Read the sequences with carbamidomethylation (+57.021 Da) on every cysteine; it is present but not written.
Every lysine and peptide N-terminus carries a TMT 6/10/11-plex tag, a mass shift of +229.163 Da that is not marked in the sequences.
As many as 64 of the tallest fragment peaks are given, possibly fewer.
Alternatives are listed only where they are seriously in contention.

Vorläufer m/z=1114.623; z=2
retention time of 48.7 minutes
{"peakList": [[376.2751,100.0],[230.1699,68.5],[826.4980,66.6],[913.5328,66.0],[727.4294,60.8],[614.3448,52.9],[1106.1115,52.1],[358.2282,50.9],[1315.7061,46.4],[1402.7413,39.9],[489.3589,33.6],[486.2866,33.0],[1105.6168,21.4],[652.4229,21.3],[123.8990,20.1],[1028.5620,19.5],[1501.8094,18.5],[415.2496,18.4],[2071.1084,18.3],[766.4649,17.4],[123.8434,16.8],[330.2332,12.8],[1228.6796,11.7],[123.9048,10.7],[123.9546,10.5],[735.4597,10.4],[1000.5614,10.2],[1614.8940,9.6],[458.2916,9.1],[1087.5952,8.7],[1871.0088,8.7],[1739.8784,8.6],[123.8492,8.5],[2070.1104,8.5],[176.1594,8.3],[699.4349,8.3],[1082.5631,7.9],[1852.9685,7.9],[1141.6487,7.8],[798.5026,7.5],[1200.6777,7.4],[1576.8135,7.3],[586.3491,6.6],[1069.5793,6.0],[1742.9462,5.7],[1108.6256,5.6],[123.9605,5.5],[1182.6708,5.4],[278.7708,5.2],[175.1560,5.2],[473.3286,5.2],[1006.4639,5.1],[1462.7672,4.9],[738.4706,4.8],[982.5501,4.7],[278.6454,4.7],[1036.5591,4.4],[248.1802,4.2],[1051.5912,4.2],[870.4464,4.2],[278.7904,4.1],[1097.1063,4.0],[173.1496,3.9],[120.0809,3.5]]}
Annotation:
120.0809	Imm-F
230.1699	whole tag
330.2332	a1
358.2282	b1
376.2751	y1
415.2496	b2
458.2916	a3
486.2866	b3
489.3589	y2
586.3491	a4
614.3448	b4
652.4229	y3
699.4349	a5
727.4294	b5
766.4649	y4
798.5026	a6
826.4980	b6
913.5328	b7
982.5501	b8-H2O
1000.5614	b8
1028.5620	y6
1069.5793	b9-H2O
1087.5952	b9
1105.6168	parent-H2O²⁺
1106.1115	parent-NH3²⁺
1141.6487	y7
1182.6708	b10-H2O
1200.6777	b10
1228.6796	y8
1315.7061	b11
1402.7413	y10
1462.7672	b12
1501.8094	y11
1576.8135	b13
1614.8940	y12
1739.8784	b14
1742.9462	y13
1852.9685	b15
1871.0088	y15
Candidate peptides:
1. QGAQLVSSSIDFNYLK, probability 0.99
Mods: only the fixed ones
Matched intensity: 83%
Protein match: Phosphotransacetylase family protein (DQK91_02045, A0A6P1ZLQ5)
Order taken from the database: none

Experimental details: Taxonomy: Oceanidesulfovibrio marinus. Proteolysis: trypsin. Acquisition details: instrument Q Exactive Plus, fragmentation HCD.